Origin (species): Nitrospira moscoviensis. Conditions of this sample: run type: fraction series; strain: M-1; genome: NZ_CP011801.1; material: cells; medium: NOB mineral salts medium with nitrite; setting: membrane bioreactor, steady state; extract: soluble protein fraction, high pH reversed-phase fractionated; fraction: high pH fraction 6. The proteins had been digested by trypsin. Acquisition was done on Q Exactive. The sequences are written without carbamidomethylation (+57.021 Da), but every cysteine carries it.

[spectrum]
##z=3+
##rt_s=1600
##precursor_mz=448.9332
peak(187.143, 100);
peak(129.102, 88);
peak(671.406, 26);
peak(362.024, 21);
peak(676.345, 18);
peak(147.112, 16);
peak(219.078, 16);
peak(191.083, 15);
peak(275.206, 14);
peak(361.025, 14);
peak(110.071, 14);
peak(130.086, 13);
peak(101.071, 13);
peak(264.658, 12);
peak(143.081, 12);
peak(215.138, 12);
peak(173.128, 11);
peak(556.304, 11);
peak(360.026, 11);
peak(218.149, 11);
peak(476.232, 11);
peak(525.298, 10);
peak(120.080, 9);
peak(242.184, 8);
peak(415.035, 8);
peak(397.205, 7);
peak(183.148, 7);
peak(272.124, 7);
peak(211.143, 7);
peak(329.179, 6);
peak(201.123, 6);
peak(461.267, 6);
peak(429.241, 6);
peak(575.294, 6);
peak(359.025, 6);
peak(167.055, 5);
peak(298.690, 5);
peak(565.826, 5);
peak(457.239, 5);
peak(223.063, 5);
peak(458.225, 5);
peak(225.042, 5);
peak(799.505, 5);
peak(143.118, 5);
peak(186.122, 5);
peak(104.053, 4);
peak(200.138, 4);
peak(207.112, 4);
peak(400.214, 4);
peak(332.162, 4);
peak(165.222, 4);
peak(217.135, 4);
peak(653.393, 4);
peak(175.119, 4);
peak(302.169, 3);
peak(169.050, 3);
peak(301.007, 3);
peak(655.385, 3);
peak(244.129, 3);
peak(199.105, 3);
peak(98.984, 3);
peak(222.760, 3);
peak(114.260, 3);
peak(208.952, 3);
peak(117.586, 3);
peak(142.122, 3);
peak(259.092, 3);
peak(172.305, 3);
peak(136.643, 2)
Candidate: TLSMIKPIADKK
Probability correct: 99%
PTMs: none | Elemental formula: C60H109N15O17S | Calculated monoisotopic mass: 1343.7847 Da | Matched intensity: 46% | Source protein: histidine kinase (NITMOv2_0714, A0A0K2G890)
Peak labels: a2 = 187.143, y1-H2O = 129.102, y6 = 671.406, y1 = 147.112, y2 = 275.206, y1-NH3 = 130.086, b2 = 215.138, internal PIADK = 525.298, internal PIAD = 397.205, y4 = 461.267, y10 2+ = 565.826, y7 = 799.505, Imm-M = 104.053, internal LSM = 332.162, y6-H2O = 653.393, b3 = 302.169